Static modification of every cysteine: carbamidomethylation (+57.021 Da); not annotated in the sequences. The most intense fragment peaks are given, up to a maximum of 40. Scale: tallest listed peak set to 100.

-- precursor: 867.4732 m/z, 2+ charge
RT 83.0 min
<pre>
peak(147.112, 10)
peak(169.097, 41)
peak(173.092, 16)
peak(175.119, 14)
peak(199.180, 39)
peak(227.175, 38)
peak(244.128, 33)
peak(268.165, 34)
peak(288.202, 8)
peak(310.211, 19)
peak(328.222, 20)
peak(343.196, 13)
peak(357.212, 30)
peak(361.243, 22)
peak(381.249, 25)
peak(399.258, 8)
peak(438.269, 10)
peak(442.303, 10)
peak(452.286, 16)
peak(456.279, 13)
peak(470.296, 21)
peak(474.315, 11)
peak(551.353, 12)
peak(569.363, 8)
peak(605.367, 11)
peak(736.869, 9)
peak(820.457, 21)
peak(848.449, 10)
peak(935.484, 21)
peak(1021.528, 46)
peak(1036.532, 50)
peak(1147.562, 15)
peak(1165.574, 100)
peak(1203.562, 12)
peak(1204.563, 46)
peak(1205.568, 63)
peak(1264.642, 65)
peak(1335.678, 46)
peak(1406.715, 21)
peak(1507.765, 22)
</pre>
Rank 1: LLTAAVETDSQMLTLK
Probability: 99%
Not ruled out: none
Modifications: none | Precursor error: +2.2 ppm | Matched intensity: 69% | Bonds covered: 11 of 15 | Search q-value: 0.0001 | Neutral mass: 1732.932 Da | Residues the ladder does not order: S10-Q11, M12-L13, T14-L15
Peak annotations:
<pre>
peak(147.112, 10) y1
peak(169.097, 41) n/a
peak(173.092, 16) internal TA
peak(175.119, 14) n/a
peak(199.180, 39) a2
peak(227.175, 38) b2
peak(244.128, 33) internal TAA
peak(268.165, 34) n/a
peak(288.202, 8) n/a
peak(310.211, 19) b3-H2O
peak(328.222, 20) b3
peak(343.196, 13) internal TAAV
peak(357.212, 30) internal LTAA
peak(361.243, 22) y3
peak(381.249, 25) b4-H2O
peak(399.258, 8) b4
peak(438.269, 10) n/a
peak(442.303, 10) a5
peak(452.286, 16) b5-H2O
peak(456.279, 13) n/a
peak(470.296, 21) b5
peak(474.315, 11) n/a
peak(551.353, 12) b6-H2O
peak(569.363, 8) b6
peak(605.367, 11) y5
peak(736.869, 9) n/a
peak(820.457, 21) y7
peak(848.449, 10) n/a
peak(935.484, 21) y8
peak(1021.528, 46) n/a
peak(1036.532, 50) y9
peak(1147.562, 15) y10-H2O
peak(1165.574, 100) y10
peak(1203.562, 12) n/a
peak(1204.563, 46) n/a
peak(1205.568, 63) n/a
peak(1264.642, 65) y11
peak(1335.678, 46) y12
peak(1406.715, 21) y13
peak(1507.765, 22) y14
</pre>

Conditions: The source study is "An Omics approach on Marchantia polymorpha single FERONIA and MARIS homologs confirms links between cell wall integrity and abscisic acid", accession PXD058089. Species of origin: Marchantia polymorpha. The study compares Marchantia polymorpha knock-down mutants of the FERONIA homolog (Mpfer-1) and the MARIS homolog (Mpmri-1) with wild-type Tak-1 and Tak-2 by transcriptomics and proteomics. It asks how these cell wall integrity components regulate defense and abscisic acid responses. Experimental condition: run type: fraction series; material: thallus with rhizoids; pooled conditions: Tak-1, Tak-2, Mpfer-1, Mpmri-1; extract: strong cation exchange fractionation; fraction: SCX fraction 5. Enzyme: trypsin. Fragment spectra were generated by HCD and measured on Q Exactive Plus.